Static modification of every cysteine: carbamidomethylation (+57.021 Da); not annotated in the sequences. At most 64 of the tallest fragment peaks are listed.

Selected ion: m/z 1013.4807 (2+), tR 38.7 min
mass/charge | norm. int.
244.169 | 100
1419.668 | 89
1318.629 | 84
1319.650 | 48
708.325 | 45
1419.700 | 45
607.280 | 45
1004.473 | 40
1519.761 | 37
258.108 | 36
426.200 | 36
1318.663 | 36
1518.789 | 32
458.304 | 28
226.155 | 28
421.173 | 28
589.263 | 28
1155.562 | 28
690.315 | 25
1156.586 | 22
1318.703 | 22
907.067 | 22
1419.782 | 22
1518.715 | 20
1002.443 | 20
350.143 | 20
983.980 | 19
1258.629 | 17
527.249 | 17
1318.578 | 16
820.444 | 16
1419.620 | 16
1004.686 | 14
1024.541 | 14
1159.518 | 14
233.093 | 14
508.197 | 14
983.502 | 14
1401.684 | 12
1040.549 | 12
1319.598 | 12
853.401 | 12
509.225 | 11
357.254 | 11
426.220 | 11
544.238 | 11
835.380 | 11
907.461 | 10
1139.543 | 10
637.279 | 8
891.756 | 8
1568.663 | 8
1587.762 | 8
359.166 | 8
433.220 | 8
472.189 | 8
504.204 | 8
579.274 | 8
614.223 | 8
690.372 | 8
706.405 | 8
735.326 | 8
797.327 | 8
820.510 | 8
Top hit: AGEYSVTYDGFNTFTILK, probability 0.90
Matched intensity: 28%
Cleavages seen: 5 of 17
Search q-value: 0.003
Protein: Major urinary protein 5 (Mup5, P11591)
Location: 95-112
Neutral mass: 2024.947 Da
Residues whose order the peaks leave open: A1-E3, Y8-K18
Matched peaks:
b7: 708.33
y12: 1419.70
b6: 607.28
precursor-H2O++: 1004.47
b3: 258.11
y11: 1318.66
y13: 1518.79
b4: 421.17
b6-H2O: 589.26
b7-H2O: 690.32
b5: 508.20
y12-H2O: 1401.68
a6: 579.27

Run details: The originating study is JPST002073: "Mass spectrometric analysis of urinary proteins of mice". Sample organism: Mus musculus. The study identifies urinary proteins that rise when proximal tubular endocytic uptake via megalin is lost. Urine from conditional megalin knockout mice was compared with control mice, and urine from cilastatin-treated C57BL/6J mice with vehicle-treated mice, with four mice per group and two injections per sample. The protein sample was treated with trypsin for digestion. Mass spectrometer used: TripleTOF 5600.